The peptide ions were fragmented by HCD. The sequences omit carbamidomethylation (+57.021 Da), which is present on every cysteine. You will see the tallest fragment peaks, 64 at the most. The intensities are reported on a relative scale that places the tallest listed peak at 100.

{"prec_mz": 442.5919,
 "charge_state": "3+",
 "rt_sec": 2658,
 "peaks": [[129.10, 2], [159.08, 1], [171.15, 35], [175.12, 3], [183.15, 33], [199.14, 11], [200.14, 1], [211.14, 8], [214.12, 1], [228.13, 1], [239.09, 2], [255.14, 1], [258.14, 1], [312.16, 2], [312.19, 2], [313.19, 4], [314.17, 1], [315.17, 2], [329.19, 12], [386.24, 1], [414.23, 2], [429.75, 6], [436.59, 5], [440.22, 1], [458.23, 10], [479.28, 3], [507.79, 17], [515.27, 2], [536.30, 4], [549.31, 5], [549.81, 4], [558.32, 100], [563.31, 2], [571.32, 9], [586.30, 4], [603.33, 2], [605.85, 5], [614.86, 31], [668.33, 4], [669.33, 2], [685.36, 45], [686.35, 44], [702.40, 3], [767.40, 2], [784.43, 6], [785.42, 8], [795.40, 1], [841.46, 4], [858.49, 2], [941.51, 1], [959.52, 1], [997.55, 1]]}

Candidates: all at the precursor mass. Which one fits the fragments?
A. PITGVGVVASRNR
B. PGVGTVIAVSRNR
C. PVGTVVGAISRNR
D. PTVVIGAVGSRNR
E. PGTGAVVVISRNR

A, i.e. PITGVGVVASRNR. Per candidate, the matched b and y ions number 11 for A, 3 for B, 2 for C, 2 for D and 2 for E.

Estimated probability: 99%
Ions assigned: 159.08 int TG, 171.15 int VV-CO, 175.12 y1, 183.15 a2, 199.14 int VV, 211.14 b2, 214.12 int GVG, 258.14 int TGV, 312.19 b3, 313.19 int GVGV, 315.17 int TGVG, 429.75 y8++, 436.59 precursor-H2O+++, 479.28 y9++, 507.79 y10++, 515.27 y4-NH3, 549.31 y11-H2O++, 549.81 y11-NH3++, 558.32 y11++, 586.30 y5-NH3, 603.33 y5, 605.85 y12-H2O++, 614.86 y12++, 702.40 y6, 841.46 y8-NH3, 858.49 y8, 997.55 y10-NH3